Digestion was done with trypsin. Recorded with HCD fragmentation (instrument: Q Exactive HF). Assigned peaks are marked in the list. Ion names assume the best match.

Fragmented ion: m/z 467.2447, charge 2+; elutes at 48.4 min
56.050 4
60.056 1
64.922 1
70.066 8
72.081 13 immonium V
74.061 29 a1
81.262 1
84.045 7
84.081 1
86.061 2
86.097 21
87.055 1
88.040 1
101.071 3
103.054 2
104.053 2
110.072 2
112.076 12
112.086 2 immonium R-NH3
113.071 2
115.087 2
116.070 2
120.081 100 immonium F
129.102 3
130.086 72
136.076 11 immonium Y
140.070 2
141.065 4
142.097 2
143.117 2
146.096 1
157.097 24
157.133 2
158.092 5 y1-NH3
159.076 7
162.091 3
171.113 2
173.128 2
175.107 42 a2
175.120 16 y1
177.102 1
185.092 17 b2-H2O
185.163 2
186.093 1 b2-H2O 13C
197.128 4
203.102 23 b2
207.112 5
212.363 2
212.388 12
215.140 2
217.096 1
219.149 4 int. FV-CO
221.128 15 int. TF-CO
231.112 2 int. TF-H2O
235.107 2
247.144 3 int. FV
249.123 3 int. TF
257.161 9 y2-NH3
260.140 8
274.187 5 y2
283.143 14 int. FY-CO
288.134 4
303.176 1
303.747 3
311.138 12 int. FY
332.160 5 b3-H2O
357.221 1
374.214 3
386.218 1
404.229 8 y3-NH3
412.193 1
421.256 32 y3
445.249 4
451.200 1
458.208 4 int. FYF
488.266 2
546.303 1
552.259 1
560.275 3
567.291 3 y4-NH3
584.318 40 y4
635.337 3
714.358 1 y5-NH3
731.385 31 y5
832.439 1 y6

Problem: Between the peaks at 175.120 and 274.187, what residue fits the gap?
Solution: They sit 99.067 apart, and that matches valine (V) (residue mass 99.068).

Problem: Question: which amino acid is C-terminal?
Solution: Arginine (R)

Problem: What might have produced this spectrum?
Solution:
1. TTFYFVR	99%

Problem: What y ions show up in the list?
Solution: y1, y2, y3, y4, y5 and y6.